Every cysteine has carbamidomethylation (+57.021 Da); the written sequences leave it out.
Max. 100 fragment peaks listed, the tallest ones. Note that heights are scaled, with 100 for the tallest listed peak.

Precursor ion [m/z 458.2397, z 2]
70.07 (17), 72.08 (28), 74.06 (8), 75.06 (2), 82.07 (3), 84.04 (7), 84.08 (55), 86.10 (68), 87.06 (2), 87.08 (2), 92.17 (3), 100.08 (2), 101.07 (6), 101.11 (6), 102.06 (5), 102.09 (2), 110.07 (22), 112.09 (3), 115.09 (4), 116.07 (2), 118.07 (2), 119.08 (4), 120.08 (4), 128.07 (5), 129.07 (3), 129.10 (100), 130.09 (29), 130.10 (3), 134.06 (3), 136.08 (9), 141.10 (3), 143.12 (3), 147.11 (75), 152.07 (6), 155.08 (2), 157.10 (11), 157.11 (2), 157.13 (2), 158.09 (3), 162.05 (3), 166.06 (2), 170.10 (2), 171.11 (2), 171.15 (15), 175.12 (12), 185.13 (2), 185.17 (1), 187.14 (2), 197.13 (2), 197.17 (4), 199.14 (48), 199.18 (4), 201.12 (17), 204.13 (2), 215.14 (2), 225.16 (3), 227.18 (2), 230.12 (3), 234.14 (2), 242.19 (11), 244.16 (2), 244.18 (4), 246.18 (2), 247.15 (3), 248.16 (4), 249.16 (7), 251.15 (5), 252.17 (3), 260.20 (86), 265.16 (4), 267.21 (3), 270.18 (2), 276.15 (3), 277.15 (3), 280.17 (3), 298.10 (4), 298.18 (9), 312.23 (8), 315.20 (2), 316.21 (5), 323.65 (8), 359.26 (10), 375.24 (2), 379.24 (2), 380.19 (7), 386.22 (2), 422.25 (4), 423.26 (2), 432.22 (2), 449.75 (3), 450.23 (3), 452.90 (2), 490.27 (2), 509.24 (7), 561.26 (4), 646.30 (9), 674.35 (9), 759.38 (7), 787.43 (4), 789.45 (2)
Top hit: GVLHCTTK
Confidence in the match: 95%
Lower-ranked matches: none found
Mods: only the fixed ones | Mass error: +0.5 ppm | Protein: 2',3'-cyclic-nucleotide 3'-phosphodiesterase (Cnp, P16330) | Protein's organism: Mus musculus | Neutral mass: 914.465 Da | Order not fixed by the main ion series: G1-V2, C5-T6
Ion assignments: y1 147.11; y2 248.16; y4 509.24; y5 646.30; y5 2+ 323.65; y6 759.38; y6 2+ 380.19; b2 157.10; b3 270.18; y1-NH3 130.09; b3-H2O 252.17; a2 129.10; a3 242.19; internal-LH 251.15; internal-HC 298.10; imm. V 72.08; imm. T 74.06; imm. K-NH3 84.08; imm. L/I 86.10; imm. K 101.11; imm. H 110.07

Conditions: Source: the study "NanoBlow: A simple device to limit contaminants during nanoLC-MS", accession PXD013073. The sample material stems from Mus musculus. Conditions of this sample: material: brain tryptic digest; dose: 500 ng peptide injected. Digestion was done with trypsin. These are HCD spectra acquired on Q Exactive.